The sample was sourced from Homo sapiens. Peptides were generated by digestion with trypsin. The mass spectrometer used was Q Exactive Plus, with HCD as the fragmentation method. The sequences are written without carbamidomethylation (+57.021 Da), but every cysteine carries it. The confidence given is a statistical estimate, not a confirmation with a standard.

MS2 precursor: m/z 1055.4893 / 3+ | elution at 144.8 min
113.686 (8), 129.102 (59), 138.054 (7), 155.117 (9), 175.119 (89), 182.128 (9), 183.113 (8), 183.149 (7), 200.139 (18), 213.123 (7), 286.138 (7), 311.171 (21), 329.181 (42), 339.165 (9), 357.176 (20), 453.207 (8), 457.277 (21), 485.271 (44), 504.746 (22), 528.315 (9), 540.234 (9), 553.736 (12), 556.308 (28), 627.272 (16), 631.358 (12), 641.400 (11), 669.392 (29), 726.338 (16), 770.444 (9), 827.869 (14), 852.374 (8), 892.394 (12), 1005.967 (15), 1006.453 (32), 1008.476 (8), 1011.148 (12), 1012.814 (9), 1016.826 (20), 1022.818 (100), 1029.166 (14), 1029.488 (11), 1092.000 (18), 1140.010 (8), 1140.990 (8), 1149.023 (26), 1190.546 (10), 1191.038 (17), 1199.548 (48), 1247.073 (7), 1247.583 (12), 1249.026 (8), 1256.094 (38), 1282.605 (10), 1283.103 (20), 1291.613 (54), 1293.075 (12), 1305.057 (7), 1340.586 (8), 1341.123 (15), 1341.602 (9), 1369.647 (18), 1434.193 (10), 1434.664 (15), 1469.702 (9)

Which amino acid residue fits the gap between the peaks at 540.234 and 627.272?
The two peaks differ by 87.038; this matches serine (S), residue mass 87.032.

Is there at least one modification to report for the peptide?
Yep: phosphorylation on S25.

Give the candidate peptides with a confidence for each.
KAEGVALTNATGAVESTSQAGDRGS[+79.9663]VSSYDR
ID confidence: confident

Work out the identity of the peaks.
175.119 = y1+, 182.128 = b2-H2O+, 183.113 = b2-NH3+, 200.139 = b2+, 286.138 = internal EGV, 311.171 = b3-H2O+, 329.181 = b3+, 357.176 = internal AEGV, 453.207 = y3+, 457.277 = a5+, 485.271 = b5+, 504.746 = y9-H3PO4++, 528.315 = a6+, 540.234 = y4+, 553.736 = y9++, 556.308 = b6+, 627.272 = y5+, 641.400 = a7+, 669.392 = b7+, 726.338 = y6+, 770.444 = b8+, 827.869 = y16-H3PO4++, 852.374 = y8-H3PO4+, 892.394 = y17-H3PO4++, 1005.967 = y20-H3PO4++, 1008.476 = y9-H3PO4+, 1022.818 = precursor-H3PO4+++, 1092.000 = y22-H3PO4++, 1140.990 = y22++, 1149.023 = y23-H3PO4++, 1199.548 = y24-H3PO4++, 1256.094 = y25-H3PO4++, 1291.613 = y26-H3PO4++, 1305.057 = y25++, 1340.586 = y26++, 1341.123 = y27-H3PO4++, 1369.647 = y28-H3PO4++, 1469.702 = y30-H3PO4++

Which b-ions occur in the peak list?
b2, b3, b5, b6, b7 and b8.

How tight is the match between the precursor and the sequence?
Calculated m/z 1055.4879 implies an error of +1.3 ppm.

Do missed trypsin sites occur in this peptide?
Yes, 2: after K1 and R23.